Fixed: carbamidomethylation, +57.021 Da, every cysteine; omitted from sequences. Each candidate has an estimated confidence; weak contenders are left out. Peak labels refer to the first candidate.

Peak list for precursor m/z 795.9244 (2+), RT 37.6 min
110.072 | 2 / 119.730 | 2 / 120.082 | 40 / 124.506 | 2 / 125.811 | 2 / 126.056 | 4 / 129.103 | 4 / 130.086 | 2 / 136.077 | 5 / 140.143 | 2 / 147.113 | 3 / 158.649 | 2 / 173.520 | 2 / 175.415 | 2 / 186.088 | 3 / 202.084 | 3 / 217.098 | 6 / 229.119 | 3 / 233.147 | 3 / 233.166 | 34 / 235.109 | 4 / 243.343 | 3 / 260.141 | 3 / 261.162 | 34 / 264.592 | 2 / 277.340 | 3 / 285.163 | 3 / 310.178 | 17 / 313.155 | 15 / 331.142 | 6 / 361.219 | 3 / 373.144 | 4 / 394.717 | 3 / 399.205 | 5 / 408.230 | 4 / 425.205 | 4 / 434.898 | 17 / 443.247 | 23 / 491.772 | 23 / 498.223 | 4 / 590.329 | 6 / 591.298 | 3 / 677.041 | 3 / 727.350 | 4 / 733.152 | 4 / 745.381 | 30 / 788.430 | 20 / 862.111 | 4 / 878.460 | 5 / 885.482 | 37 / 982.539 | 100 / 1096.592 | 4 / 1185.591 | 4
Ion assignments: y9 (982.54); immonium F (120.08); y8 (885.48); b2 (261.16); a2 (233.17); y8++ (443.25); y9++ (491.77); y7 (788.43); int. FS-H2O (217.10); y5 (590.33); y10 (1096.59); int. FS (235.11); b3 (408.23); b5-H2O (591.30); y7++ (394.72); y3 (361.22); int. SN (202.08)
First choice: FLFSNPPPTQTSVR 0.99
Mods: none
Formula: C73H111N19O21
Monoisotopic mass: 1589.8202 Da
Precursor error: +8.8 ppm
Explained intensity: 65%
Backbone bonds with an ion: 8 of 13
Stretches of unproven order: F1-L2, P8-T9, Q10-T11, S12-R14

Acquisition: The sample was prepared from Homo sapiens. Note that fragmentation was by HCD.